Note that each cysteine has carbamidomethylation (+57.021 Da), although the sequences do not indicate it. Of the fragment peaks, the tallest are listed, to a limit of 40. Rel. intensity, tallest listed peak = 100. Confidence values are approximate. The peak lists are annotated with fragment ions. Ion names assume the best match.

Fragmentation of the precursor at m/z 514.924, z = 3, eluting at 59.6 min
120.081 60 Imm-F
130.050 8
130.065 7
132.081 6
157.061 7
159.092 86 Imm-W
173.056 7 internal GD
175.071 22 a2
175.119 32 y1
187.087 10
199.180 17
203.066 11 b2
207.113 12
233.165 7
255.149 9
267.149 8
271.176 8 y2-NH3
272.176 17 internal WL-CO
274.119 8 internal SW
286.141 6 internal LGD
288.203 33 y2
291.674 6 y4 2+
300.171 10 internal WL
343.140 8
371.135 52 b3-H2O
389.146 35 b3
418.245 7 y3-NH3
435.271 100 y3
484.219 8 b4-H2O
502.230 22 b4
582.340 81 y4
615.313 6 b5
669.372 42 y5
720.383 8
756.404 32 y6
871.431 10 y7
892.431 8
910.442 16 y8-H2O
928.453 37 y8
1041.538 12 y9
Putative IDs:
1) DSWLLGDSSFFLR	99%
Modified residues: none
Calculated monoisotopic mass: 1541.7514 Da
Intensity explained: 87%
Bond coverage: 11 of 12
From protein: Putative nuclease HARBI1 (HARBI1, Q96MB7)
Neutral mass: 1541.750 Da

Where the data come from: The material is from Homo sapiens. The protease here was trypsin. Precursors were fragmented using HCD.